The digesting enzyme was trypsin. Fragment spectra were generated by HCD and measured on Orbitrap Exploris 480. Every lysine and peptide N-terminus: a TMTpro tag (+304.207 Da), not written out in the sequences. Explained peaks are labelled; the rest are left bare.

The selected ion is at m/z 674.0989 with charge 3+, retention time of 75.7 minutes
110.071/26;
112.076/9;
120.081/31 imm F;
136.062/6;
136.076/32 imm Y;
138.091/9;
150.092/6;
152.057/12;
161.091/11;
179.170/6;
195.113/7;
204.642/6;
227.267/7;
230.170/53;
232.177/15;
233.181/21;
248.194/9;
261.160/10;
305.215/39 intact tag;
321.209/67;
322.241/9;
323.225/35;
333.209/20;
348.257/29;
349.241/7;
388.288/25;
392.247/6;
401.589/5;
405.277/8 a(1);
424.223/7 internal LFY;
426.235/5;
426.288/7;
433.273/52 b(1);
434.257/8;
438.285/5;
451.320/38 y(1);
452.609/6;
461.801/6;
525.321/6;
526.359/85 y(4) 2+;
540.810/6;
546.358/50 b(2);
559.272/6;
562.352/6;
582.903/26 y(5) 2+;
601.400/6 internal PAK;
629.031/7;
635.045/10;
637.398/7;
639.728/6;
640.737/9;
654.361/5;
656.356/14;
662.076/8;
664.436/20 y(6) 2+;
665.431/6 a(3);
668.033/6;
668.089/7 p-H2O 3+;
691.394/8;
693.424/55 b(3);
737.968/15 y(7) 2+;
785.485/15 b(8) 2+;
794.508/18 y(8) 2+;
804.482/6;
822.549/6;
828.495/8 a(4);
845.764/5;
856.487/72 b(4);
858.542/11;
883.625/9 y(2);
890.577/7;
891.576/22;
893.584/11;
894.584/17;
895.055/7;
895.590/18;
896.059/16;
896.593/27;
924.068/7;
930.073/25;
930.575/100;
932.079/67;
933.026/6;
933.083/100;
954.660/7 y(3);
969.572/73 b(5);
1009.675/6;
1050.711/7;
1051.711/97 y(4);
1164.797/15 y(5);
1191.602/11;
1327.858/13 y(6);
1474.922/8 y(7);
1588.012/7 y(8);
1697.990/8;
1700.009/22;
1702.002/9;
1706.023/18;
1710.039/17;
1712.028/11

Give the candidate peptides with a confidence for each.
QLFYLPAKK - 0.99

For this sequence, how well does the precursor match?
The theoretical value, m/z 674.0974, yields a relative error of +2.3 ppm.

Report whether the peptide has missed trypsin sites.
1, after K8.